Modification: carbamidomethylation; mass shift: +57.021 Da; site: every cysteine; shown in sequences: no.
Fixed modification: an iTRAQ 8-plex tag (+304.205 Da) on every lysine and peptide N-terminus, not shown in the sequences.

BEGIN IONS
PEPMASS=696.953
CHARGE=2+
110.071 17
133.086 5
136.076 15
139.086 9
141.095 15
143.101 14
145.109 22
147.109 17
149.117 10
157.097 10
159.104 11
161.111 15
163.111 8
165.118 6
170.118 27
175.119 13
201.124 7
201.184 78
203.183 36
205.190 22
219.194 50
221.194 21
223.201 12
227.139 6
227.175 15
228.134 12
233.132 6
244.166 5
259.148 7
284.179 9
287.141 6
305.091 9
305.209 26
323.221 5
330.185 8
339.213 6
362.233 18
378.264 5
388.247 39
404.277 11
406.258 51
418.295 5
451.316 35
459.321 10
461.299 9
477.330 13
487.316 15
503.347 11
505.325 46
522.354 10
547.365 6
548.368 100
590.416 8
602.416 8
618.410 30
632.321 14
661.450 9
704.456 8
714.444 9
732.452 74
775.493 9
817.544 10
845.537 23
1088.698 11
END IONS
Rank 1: TVLNLPK [0.99]
Mods: only the fixed ones
Chemical formula: C50[13C]14H113N15[15N]2O16
Cleavages seen: 6 of 6
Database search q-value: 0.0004
From protein: UBX domain-containing protein (PTTT1_LOCUS43786, A0A8J9TBN5)
Protein positions: 95-101
Species: Phaeodactylum tricornutum
Order not shown by the fragments: none
Peak assignments:
m/z 548.37: y2
m/z 732.45: b4
m/z 406.26: b1
m/z 505.33: b2
m/z 388.25: y4++
m/z 451.32: y1
m/z 618.41: b3
m/z 305.21: cleaved tag
m/z 845.54: b5
m/z 487.32: b2-H2O
m/z 477.33: a2
m/z 228.13: internal-LN
m/z 817.54: a5
m/z 661.45: y3
m/z 714.44: b4-H2O
m/z 775.49: y4
m/z 590.42: a3
m/z 704.46: a4
m/z 378.26: a1

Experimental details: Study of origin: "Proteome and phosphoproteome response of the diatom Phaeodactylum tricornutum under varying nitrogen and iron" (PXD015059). Taxon: Phaeodactylum tricornutum. Proteolysis: trypsin. Mass spectrometer used: LTQ Orbitrap Velos.